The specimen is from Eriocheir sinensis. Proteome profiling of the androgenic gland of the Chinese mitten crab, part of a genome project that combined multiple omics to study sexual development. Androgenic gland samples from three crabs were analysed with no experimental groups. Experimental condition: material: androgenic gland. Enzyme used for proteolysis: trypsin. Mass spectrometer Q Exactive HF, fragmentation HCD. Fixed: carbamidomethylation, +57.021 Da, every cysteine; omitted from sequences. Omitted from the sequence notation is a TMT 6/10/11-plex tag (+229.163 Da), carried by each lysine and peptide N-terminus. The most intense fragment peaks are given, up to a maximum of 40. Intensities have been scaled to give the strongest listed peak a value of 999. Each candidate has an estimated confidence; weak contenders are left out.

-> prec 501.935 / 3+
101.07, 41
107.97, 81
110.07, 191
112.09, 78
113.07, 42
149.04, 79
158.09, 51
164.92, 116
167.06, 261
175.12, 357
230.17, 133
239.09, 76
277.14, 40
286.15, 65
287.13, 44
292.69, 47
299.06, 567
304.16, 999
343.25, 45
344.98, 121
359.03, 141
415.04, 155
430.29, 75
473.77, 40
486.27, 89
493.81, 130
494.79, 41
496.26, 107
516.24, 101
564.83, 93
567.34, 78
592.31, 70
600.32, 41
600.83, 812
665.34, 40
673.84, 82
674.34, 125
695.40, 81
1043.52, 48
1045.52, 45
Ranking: {"LSHQHRPDER": "99%"}
Elemental formula: C60[13C]4H103N22[15N]O19; Theoretical neutral mass: 1502.7905 Da; Matched intensity: 60%; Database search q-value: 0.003; Protein match: Myosin essential light chain (I6LKT3); Location: 51-60; Residues the ladder does not order: H5-R6, P7-D8
Peaks accounted for: 175.12 = y(1), 304.16 = y(2), 516.24 = y(4), 343.25 = b(1), 430.29 = b(2), 567.34 = b(3), 695.40 = b(4), 494.79 = b(6)²⁺, 600.83 = b(8)²⁺, 665.34 = b(9)²⁺, 158.09 = y(1)-NH3, 286.15 = y(2)-H2O, 287.13 = y(2)-NH3, 486.27 = b(6)-NH3²⁺, 592.31 = b(8)-NH3²⁺, 496.26 = precursor-NH3³⁺, 101.07 = imm. Q, 110.07 = imm. H, 112.09 = imm. R-NH3, 230.17 = tag ion